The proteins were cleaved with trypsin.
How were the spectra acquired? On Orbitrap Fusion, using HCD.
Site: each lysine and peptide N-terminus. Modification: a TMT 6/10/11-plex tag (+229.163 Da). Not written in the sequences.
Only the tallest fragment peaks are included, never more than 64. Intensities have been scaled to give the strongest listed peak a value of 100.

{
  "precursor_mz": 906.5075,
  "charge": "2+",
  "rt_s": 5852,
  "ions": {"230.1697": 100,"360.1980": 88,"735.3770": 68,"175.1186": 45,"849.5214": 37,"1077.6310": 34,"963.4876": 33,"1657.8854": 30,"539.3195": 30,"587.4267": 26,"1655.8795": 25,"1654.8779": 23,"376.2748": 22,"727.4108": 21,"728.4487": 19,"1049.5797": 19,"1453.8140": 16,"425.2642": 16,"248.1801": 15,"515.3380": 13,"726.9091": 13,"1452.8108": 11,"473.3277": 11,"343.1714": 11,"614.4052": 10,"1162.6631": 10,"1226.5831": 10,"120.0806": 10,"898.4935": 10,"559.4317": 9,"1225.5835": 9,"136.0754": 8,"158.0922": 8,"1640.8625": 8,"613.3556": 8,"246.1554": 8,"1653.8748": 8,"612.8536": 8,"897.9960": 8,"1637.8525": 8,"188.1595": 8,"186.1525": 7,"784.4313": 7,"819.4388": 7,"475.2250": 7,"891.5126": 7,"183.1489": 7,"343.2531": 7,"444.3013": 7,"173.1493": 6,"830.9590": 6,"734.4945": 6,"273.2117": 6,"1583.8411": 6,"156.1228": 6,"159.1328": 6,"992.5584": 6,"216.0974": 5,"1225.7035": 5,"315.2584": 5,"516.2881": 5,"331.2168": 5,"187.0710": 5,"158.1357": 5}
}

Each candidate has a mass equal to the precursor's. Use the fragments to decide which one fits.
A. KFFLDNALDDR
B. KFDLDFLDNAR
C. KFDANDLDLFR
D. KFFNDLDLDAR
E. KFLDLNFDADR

B, that is, KFDLDFLDNAR. b and y ion matches: 5 for A, 15 for B, 7 for C, 6 for D and 5 for E.

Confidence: confident, 99%
Fragment assignments:
  120.0806 immonium F
  158.0922 y1-NH3+
  175.1186 y1+
  230.1697 cleaved tag
  246.1554 y2+
  343.1714 y3-NH3+
  360.1980 y3+
  475.2250 y4+
  539.3195 b5++
  559.4317 a1+
  587.4267 b1+
  612.8536 b6++
  613.3556 b6++ isotope
  726.9091 b8++
  727.4108 b8++ isotope
  734.4945 b2+
  735.3770 y6+
  849.5214 b3+
  897.9960 precursor-NH3++
  898.4935 precursor-NH3++ isotope
  963.4876 y8+
  1077.6310 b5+
  1225.5835 y10+
  1226.5831 y10+ isotope
  1452.8108 b8+
  1453.8140 b8+ isotope